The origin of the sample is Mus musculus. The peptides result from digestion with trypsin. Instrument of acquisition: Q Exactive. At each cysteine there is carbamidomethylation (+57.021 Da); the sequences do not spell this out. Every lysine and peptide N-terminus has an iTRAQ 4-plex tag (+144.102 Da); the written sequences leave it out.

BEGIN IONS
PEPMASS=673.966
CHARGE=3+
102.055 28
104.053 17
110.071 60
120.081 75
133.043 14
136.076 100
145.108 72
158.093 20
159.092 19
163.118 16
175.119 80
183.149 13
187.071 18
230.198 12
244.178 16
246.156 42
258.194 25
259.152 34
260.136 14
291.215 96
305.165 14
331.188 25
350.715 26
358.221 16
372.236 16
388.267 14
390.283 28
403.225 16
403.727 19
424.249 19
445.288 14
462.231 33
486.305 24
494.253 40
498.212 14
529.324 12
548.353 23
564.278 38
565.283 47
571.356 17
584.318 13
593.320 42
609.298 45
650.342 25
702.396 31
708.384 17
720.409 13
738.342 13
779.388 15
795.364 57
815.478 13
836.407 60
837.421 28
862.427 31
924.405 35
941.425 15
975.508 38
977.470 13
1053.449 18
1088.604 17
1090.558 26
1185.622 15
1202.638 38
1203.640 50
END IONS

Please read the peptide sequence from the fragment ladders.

With a charge of 3+, the precursor at m/z 673.966 amounts to 2018.876 Da as a neutral molecule.

y series, reading in from the C-terminus, initial value water plus a proton (19.018):
y1 175.119: +156.101 = R
y2 246.156: +71.037 = A
y4 462.231: +216.075 = maybe D + T, or E + S; order not shown
y5 609.298: +147.067 = F
y6 738.342: +129.044 = E
y7 795.364: +57.022 = G
y8 924.405: +129.041 = E
y9 1053.449: +129.044 = E
From the last y ion to the whole peptide (MH+): 966.43 = a gap that this step does not resolve

The b-ion series, read from the N-terminus, with a start of 1.007 (one proton):
b1 331.188: +330.181 = W with the terminal +144.10
b2 494.253: +163.065 = Y
b3 593.320: +99.067 = V
b4 650.342: +57.022 = G
b5 779.388: +129.046 = E
b6 836.407: +57.019 = G

Joining the ladders at b 836.407 and y 1053.449: 131.03 = M

Putting the steps together: WYVGEGMEEGEF[216.075]AR. This is not a full sequence.

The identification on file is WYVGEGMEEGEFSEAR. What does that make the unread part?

216.075 Da is SE, whose residues add up to 216.075.
Peptide mass: 2018.880 Da (calculated).

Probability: 99%
Fragment matches: 102.055 -> Imm-E, 104.053 -> Imm-M, 120.081 -> Imm-F, 136.076 -> Imm-Y, 145.108 -> tag ion, 158.093 -> y1-17, 159.092 -> Imm-W, 175.119 -> y1, 187.071 -> int(GE), 246.156 -> y2, 331.188 -> b1, 462.231 -> y4, 494.253 -> b2, 593.320 -> b3, 609.298 -> y5, 650.342 -> b4, 738.342 -> y6, 779.388 -> b5, 795.364 -> y7, 836.407 -> b6, 924.405 -> y8, 1053.449 -> y9